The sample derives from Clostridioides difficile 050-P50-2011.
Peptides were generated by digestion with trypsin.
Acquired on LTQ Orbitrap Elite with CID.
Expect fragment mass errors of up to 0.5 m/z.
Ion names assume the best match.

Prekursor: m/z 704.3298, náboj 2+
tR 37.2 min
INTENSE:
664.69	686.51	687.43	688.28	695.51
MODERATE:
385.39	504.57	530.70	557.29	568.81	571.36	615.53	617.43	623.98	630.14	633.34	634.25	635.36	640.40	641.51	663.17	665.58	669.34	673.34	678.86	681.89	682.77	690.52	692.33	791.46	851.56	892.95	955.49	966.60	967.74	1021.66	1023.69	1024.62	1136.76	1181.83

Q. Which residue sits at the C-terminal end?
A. K = lysine.

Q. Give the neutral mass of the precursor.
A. A neutral mass of 1406.645 Da follows from (m/z − 1.00728) × 2.

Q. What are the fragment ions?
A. 385.39 b4 | 557.29 b6 | 617.43 y5 | 633.34 y11^2 | 686.51 b7-H2O | 687.43 y6-NH3 or b7-NH3 | 695.51 p-H2O^2 | 791.46 b8 | 851.56 y7 | 966.60 y8 | 967.74 y8 M+1 | 1023.69 y9 | 1024.62 y9 M+1 | 1136.76 y10

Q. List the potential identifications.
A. AAELGDFSNNQNK
Conf.: 99%

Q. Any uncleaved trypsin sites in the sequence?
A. Missed cleavages: none.

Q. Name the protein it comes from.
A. PTS system transporter subunit IIABC (fruA_7, A0A381KJH8), residues 147 to 159.

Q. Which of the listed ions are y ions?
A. y5, y7, y8, y9, y10 and y11.

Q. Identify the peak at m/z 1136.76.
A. The ion y10 accounts for m/z 1136.76: the last 10 residues (LGDFSNNQNK), charge 1+.